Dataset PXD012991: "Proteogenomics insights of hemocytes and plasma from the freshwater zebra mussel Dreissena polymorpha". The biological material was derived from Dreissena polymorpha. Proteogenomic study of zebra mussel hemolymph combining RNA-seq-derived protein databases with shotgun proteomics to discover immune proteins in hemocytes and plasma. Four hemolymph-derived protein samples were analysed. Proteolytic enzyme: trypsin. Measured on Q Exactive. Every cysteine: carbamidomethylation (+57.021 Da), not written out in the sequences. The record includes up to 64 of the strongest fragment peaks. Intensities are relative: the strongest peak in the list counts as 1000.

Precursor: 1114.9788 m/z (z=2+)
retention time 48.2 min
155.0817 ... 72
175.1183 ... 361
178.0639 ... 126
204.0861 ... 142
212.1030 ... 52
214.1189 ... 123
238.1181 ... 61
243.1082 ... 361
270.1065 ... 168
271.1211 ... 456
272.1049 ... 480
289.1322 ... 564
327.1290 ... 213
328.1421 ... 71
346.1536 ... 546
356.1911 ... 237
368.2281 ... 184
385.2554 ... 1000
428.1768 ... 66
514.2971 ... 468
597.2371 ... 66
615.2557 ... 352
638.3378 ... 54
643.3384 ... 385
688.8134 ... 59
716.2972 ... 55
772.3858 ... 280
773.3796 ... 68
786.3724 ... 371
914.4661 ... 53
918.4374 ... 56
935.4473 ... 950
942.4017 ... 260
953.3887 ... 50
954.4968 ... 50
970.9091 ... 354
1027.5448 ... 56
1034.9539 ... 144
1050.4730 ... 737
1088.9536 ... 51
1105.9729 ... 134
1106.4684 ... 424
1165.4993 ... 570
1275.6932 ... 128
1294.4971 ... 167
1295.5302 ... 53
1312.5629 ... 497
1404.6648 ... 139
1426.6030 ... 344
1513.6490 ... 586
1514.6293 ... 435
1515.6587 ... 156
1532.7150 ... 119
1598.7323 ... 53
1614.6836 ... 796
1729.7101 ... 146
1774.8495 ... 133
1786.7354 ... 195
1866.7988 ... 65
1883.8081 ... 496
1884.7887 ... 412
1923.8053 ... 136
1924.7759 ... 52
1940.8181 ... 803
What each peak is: y1 +R at 175.1183, y3 +PL at 385.2554, y4 +E at 514.2971, y5 +E at 643.3384, y6 +E at 772.3858, y7 +Y at 935.4473, y8 +D at 1050.4730, y9 +D at 1165.4993, y10 +F at 1312.5629, y11 +N at 1426.6030, y12 +S at 1513.6490, y13 +T at 1614.6836, y14 +D at 1729.7101, y15 +G at 1786.7354, y16 +P at 1883.8081, y16²⁺ at 942.4017, y17 +G at 1940.8181, y17²⁺ at 970.9091, y18²⁺ +K at 1034.9539, b2 +CK at 289.1322, b3 +G at 346.1536, b6 +PGD at 615.2557, b7 +T at 716.2972, b12 at 1294.4971, y3-NH3 at 368.2281, y10-NH3 at 1295.5302, y17-NH3 at 1923.8053, b2-H2O at 271.1211, b2-NH3 at 272.1049, b3-H2O at 328.1421, b6-H2O at 597.2371, parent-H2O²⁺ at 1105.9729, parent-NH3²⁺ at 1106.4684, int. GP at 155.0817, int. GPG at 212.1030, int. PGD at 270.1065, int. GPGD at 327.1290
Potential peptides: {"CKGPGDTSNFDDYEEEPLR": 0.99}
Mods: only the fixed ones
Monoisotopic mass: 2227.9328 Da
Precursor error: +4.6 ppm
From protein: cAMP-dependent protein kinase (DPMN_091467, A0A9D4R011)